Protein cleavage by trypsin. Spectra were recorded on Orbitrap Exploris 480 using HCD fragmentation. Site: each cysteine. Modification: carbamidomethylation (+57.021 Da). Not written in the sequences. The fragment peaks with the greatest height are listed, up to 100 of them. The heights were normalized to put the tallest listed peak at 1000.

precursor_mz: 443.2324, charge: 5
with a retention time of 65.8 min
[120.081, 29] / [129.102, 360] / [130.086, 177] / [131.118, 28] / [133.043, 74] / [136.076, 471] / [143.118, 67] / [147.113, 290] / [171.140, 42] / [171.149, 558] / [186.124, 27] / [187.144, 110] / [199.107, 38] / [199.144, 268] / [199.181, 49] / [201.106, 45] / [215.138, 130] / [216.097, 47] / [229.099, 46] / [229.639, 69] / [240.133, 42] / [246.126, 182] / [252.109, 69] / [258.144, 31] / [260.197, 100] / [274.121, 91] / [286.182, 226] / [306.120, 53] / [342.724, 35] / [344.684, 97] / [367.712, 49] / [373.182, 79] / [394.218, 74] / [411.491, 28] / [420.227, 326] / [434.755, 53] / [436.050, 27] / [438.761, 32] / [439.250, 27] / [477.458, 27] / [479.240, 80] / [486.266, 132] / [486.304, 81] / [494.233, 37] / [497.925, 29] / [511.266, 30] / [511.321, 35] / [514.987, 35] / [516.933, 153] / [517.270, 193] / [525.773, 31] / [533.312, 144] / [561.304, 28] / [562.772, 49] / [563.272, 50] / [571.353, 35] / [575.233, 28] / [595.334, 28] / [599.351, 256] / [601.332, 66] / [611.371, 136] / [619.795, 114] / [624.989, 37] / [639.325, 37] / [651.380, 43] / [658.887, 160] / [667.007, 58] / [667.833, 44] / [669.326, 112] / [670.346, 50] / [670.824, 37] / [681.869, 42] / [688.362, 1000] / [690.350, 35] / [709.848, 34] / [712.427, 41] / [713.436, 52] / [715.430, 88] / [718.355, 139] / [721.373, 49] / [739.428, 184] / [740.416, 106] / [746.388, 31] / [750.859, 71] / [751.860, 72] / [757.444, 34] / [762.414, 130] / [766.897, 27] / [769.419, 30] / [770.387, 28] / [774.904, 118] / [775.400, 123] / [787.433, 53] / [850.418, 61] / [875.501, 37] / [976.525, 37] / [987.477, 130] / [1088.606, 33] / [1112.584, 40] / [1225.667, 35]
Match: ITDRILYVNHHEGMICIK
Certainty: 99%
Other candidates: none in contention
Elemental formula: C97H158N28O27S2
Precursor mass error: -1.6 ppm
Bond coverage: 15 of 17
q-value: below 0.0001
Peak assignments: 129.102 y1-H2O, 130.086 y1-NH3, 133.043 imm(C(cam)), 136.076 imm(Y), 147.113 y1, 187.144 a2, 215.138 b2, 260.197 y2, 373.182 int(TDR), 420.227 y3, 486.266 b4, 494.233 y8^2, 497.925 b12^3, 516.933 b13^3, 517.270 b13^3 iso1, 533.312 y4, 562.772 y9^2, 563.272 y9^2 iso1, 571.353 a5, 599.351 b5, 619.795 y10^2, 669.326 y11^2, 681.869 b11^2, 712.427 b6, 721.373 y6, 746.388 b12^2, 750.859 y12^2, 774.904 b13^2, 775.400 b13^2 iso1, 850.418 y7, 875.501 b7, 987.477 y8, 1088.606 b9, 1225.667 b10